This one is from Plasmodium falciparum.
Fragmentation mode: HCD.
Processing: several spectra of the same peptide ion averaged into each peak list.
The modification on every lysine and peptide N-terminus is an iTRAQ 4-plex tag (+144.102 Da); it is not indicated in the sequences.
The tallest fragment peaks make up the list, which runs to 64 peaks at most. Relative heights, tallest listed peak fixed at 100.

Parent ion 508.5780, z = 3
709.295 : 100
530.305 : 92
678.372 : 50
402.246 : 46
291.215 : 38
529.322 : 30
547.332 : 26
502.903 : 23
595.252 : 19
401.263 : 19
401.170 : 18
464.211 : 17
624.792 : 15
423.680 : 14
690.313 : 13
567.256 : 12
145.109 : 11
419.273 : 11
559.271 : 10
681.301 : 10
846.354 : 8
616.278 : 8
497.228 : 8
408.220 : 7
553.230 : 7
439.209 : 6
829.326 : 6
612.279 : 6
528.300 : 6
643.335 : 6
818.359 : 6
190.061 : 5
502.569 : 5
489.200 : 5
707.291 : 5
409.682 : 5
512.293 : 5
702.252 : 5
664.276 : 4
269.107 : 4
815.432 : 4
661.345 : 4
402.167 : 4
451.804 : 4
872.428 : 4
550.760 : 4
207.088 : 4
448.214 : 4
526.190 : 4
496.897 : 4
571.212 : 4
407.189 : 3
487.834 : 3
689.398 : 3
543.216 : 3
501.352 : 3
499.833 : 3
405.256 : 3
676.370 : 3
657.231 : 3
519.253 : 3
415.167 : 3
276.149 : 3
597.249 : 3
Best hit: MMGMNHMQQK
Conf.: 0.99
Modified residues: only the fixed ones
Formula: C56[13C]6H106N18[15N]2O16S4
Intensity explained: 80%
Backbone bonds with an ion: 9 of 9
Source protein: Uncharacterized protein MAL13P1.336 (MAL13P1.336, Q8ID39)
Residues: 586-595
Taxon: Plasmodium falciparum
Order not fixed by the main ion series: none
What each peak is: tag ion (145.109) | int HM (269.107) | b1 (276.149) | y1 (291.215) | y2-H2O (401.263) | y2-NH3 (402.246) | b2 (407.189) | y5 2+ (408.220) | b6-NH3 2+ (415.167) | y2 (419.273) | b6 2+ (423.680) | b3 (464.211) | b7 2+ (489.200) | p-H2O 3+ (502.569) | p-NH3 3+ (502.903) | y3-H2O (529.322) | y3-NH3 (530.305) | y3 (547.332) | y8-NH3 2+ (550.760) | b8 2+ (553.230) | y8 2+ (559.271) | a4 (567.256) | b4 (595.252) | y9-NH3 2+ (616.278) | y9 2+ (624.792) | y4-NH3 (661.345) | y4 (678.372) | a5 (681.301) | b5 (709.295) | y5 (815.432) | a6 (818.359) | b6-NH3 (829.326) | b6 (846.354)